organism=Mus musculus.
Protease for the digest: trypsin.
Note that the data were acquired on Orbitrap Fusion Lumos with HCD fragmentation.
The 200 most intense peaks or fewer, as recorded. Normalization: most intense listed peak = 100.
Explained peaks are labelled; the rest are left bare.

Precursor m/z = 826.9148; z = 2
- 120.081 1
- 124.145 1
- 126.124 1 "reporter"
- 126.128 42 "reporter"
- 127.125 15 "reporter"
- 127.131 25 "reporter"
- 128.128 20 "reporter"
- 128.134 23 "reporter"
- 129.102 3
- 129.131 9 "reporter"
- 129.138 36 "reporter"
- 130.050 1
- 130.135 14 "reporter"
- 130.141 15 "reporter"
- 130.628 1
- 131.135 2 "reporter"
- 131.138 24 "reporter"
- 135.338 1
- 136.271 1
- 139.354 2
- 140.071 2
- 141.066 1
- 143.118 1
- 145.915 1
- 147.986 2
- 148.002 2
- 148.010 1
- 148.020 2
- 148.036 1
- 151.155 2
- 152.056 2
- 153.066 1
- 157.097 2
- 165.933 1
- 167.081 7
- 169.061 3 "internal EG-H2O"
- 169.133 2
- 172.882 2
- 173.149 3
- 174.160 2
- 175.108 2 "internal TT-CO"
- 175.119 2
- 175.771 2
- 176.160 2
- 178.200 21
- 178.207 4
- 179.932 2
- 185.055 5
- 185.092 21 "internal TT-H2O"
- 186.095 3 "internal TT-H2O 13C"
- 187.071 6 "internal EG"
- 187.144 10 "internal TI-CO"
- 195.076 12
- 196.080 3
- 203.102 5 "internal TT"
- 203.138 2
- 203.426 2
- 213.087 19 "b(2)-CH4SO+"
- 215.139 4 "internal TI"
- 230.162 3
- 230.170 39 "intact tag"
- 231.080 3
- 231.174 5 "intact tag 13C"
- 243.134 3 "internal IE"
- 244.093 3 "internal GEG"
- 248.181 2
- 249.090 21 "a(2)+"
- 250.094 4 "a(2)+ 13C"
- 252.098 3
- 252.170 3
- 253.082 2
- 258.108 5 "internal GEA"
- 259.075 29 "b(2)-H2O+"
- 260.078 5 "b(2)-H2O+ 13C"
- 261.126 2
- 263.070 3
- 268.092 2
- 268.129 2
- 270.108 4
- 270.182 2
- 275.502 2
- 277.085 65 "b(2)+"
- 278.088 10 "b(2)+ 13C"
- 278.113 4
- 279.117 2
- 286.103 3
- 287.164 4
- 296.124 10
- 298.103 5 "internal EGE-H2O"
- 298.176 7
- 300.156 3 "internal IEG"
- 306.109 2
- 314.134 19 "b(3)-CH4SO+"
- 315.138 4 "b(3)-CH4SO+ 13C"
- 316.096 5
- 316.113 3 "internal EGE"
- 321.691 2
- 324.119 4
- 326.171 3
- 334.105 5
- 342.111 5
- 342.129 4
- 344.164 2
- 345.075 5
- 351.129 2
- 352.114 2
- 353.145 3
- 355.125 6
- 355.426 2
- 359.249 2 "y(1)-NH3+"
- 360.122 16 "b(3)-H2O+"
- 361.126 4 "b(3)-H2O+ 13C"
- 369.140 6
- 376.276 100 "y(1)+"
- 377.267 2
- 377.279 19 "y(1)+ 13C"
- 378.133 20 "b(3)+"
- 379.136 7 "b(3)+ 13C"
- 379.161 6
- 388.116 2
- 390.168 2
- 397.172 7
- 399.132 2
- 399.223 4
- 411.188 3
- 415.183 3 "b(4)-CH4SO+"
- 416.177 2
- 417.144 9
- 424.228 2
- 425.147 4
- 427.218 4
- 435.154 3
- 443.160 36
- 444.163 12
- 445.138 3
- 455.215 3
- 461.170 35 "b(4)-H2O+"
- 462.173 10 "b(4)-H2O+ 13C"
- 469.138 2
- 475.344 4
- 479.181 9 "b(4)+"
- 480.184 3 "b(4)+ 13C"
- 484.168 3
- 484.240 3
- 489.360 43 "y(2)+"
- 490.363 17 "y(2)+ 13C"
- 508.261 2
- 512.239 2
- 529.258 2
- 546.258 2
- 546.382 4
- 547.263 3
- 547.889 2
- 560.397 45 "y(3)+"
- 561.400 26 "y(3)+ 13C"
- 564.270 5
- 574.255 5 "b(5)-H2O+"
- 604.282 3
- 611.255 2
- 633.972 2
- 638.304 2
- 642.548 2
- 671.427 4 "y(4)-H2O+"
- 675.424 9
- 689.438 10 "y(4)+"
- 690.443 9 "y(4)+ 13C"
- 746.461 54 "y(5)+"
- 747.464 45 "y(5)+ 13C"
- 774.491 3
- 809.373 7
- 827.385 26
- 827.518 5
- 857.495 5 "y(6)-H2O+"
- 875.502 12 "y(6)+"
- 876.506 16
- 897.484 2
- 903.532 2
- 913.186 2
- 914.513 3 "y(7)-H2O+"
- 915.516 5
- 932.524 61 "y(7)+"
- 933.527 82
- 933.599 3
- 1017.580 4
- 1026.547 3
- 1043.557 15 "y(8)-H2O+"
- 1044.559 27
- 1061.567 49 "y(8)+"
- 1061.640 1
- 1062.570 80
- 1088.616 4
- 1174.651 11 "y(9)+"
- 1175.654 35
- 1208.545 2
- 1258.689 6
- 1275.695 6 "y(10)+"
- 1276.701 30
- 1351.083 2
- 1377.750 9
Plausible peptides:
  M[Oxidation]ETTIEGEGEALK[TMT6plex] | confident, 99%
Modifications: oxidation on M1 and a TMT 6/10/11-plex tag on K13; Calculated monoisotopic mass: 1651.8178 Da; Error: -1.6 ppm; Matched intensity: 61%; Bond coverage: 11 of 12; From protein: Cordon-bleu protein-like 1 (Cobll1, Q3UMF0); Protein positions: 622-634; Taxon: Mus musculus; Measured neutral mass: 1651.815 Da; Stretches of unproven order: M1-E2